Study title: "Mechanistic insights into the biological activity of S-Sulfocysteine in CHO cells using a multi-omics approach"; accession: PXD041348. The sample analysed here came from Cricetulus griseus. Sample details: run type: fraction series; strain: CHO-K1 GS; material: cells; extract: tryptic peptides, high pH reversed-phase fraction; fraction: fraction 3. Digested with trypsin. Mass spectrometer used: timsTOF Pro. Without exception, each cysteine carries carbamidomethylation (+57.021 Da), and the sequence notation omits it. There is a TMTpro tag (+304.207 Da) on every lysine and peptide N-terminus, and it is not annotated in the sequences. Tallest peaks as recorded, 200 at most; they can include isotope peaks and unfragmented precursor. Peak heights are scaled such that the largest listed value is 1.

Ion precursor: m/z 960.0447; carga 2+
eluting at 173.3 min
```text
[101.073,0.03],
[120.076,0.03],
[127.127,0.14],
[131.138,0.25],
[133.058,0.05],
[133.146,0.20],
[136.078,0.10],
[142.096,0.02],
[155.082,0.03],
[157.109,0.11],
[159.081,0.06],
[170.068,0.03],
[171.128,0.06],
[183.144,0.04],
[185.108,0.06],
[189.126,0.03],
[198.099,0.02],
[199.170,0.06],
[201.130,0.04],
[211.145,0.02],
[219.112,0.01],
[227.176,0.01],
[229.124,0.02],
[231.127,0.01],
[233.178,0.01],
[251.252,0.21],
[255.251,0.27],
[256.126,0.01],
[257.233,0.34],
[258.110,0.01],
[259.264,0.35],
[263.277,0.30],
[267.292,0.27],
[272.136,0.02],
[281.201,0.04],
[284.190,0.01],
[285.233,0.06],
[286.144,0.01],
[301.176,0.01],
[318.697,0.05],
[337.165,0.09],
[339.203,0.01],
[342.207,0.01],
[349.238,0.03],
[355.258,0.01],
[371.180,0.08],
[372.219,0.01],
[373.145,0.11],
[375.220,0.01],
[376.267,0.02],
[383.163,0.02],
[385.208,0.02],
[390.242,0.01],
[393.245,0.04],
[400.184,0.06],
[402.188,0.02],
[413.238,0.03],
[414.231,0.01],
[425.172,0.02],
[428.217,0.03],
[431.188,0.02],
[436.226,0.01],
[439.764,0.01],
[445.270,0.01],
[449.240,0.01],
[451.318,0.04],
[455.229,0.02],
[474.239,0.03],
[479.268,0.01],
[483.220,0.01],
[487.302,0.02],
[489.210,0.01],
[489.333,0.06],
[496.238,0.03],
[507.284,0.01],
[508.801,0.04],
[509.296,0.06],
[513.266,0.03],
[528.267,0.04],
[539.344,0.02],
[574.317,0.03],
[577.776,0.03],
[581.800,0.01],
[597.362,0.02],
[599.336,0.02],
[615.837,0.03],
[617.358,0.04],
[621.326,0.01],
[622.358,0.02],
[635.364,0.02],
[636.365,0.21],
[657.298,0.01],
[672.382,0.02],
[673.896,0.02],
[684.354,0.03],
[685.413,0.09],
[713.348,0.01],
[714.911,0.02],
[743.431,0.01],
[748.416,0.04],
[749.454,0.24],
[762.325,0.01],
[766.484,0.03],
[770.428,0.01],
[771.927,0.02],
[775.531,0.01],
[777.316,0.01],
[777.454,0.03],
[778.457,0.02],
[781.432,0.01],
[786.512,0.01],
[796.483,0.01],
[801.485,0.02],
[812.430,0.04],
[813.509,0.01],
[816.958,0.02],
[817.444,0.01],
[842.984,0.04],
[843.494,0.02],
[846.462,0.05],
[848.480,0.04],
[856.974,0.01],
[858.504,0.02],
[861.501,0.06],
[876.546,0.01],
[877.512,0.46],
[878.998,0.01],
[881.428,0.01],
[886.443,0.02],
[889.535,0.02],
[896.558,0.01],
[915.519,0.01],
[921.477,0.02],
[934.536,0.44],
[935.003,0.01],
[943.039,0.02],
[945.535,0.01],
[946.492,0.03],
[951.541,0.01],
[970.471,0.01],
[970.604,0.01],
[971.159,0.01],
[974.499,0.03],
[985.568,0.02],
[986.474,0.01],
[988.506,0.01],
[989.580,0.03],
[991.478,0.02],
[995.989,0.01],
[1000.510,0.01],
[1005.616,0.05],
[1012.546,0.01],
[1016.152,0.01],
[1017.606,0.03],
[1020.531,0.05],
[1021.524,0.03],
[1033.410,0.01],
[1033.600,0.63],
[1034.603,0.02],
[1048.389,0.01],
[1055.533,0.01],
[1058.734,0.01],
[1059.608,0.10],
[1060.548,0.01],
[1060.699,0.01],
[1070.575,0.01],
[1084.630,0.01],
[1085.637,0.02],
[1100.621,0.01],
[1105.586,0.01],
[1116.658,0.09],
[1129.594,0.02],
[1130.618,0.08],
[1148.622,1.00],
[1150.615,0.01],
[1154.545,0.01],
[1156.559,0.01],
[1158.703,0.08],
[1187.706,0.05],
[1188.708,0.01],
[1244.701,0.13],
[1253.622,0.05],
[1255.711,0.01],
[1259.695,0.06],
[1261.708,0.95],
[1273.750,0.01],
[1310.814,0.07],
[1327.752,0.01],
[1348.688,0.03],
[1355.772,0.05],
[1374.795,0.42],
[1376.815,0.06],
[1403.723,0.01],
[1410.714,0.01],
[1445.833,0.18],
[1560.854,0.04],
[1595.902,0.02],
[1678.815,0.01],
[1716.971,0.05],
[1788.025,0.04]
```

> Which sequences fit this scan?
ALM[Oxidation]LQGVDLLADAVAV, probability 99%

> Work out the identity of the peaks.
127.127 reporter ion; 131.138 reporter ion; 133.146 reporter ion; 189.126 y2; 227.176 internal LL; 258.110 internal ADA; 385.208 internal GVDL; 400.184 internal QGVD; 413.238 internal DLLA; 489.333 b2; 636.365 b3; 749.454 b4; 813.509 b5-CH4SO; 877.512 b5; 934.536 b6; 951.541 prec-NH3^2; 985.568 y10; 1033.600 b7; 1034.603 b7 iso1; 1084.630 b8-CH4SO; 1130.618 b8-H2O; 1148.622 b8; 1244.701 b9-NH3; 1261.708 b9; 1374.795 b10; 1445.833 b11; 1560.854 b12

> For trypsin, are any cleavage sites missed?
No site was missed.

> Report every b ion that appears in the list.
b2, b3, b4, b5, b6, b7, b8, b9, b10, b11 and b12.

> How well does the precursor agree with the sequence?
Expected m/z 960.0458; deviation -1.1 ppm.